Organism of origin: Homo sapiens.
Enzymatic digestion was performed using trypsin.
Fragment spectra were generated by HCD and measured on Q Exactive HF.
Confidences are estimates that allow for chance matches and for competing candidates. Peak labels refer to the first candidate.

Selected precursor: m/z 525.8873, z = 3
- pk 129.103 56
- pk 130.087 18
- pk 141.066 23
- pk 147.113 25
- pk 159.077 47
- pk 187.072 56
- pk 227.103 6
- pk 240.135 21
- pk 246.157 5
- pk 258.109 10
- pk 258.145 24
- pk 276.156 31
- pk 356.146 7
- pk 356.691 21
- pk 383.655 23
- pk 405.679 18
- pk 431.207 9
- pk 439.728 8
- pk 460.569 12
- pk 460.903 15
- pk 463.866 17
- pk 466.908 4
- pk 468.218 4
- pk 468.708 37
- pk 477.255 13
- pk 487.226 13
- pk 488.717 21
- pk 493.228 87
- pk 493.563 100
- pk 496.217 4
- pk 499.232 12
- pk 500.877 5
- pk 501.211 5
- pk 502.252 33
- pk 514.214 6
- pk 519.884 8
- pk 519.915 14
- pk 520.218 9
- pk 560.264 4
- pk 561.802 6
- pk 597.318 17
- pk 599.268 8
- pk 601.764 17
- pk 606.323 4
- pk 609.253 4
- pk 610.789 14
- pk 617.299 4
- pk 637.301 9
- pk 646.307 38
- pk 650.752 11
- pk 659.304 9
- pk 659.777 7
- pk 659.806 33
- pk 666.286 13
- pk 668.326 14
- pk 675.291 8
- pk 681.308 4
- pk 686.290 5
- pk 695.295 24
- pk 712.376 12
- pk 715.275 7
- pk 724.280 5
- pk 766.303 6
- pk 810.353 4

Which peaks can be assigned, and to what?
129.103 → y1-H2O
130.087 → y1-NH3
147.113 → y1
159.077 → a2
187.072 → b2
227.103 → int(PE)
258.109 → b3
258.145 → y2-H2O
276.156 → y2
356.146 → int(PEE)
356.691 → b7-H3PO4++
383.655 → y6++
405.679 → b7++
463.866 → y11+++
488.717 → b9-H3PO4++
493.228 → precursor-H3PO4+++
493.563 → precursor-H3PO4+++ M+1
496.217 → y8-H3PO4++
502.252 → y4
519.884 → precursor-H2O+++
520.218 → precursor-H2O+++ M+1
560.264 → y9-H3PO4++
601.764 → b11-H3PO4++
609.253 → y9++
610.789 → y10-H3PO4++
646.307 → y11-H3PO4++
650.752 → b11++
659.777 → y10++
666.286 → b12-H3PO4++
668.326 → y6-H3PO4
686.290 → y11-H2O++
695.295 → y11++
712.376 → b7-H3PO4
715.275 → b12++
766.303 → y6
810.353 → b7

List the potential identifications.
#1 GEATKRS[Phospho]PS[Phospho]PEEK: 99%